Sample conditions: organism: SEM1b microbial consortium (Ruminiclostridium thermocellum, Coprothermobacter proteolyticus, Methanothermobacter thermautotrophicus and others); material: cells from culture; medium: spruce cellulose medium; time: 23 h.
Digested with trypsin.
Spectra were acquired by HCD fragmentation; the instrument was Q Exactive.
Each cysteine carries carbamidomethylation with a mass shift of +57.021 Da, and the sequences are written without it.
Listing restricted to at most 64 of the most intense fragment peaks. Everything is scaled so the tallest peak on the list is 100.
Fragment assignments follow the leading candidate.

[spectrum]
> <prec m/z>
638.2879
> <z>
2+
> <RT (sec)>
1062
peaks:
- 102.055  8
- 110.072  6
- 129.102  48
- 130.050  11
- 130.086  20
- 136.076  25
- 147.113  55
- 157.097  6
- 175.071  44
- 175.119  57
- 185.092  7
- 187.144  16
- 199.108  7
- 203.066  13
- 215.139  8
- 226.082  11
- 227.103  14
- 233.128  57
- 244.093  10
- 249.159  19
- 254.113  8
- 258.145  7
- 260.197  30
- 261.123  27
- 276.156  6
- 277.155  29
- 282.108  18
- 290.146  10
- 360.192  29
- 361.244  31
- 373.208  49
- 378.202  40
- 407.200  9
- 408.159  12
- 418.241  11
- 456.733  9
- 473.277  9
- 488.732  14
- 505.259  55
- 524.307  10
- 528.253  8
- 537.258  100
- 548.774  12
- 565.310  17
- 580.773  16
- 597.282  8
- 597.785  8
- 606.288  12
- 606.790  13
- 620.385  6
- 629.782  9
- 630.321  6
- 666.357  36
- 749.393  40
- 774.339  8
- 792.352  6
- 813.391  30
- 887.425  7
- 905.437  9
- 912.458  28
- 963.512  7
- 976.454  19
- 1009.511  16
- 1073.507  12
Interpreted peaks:
537.258,y8 2+
175.119,y1
505.259,y8-CH4SO 2+
175.071,a2
749.393,y6-CH4SO
666.357,y5
813.391,y6
912.458,y7-CH4SO
136.076,imm(Y)
976.454,y7
282.108,b3-H2O
565.310,y4
1009.511,y8-CH4SO
580.773,y9 2+
488.732,y7 2+
606.790,prec-CH4SO 2+ iso1
203.066,b2
606.288,prec-CH4SO 2+
408.159,int(PYM[Oxidation])
548.774,y9-CH4SO 2+
1073.507,y8
418.241,y3
290.146,y2
407.200,y6 2+
456.733,y7-CH4SO 2+
528.253,y8-H2O 2+
Rank 1: DSPYM[Oxidation]TFKDR (99%)
Modified residues: oxidation on M5
Formula: C55H82N14O19S
Calculated monoisotopic mass: 1274.5601 Da
Matched intensity: 49%
Backbone bonds with an ion: 9 of 9
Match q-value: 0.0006
Source protein: Conserved protein (MTH_1088, O27160)
Organism: Methanothermobacter thermautotrophicus
Neutral mass: 1274.561 Da
Stretches of unproven order: none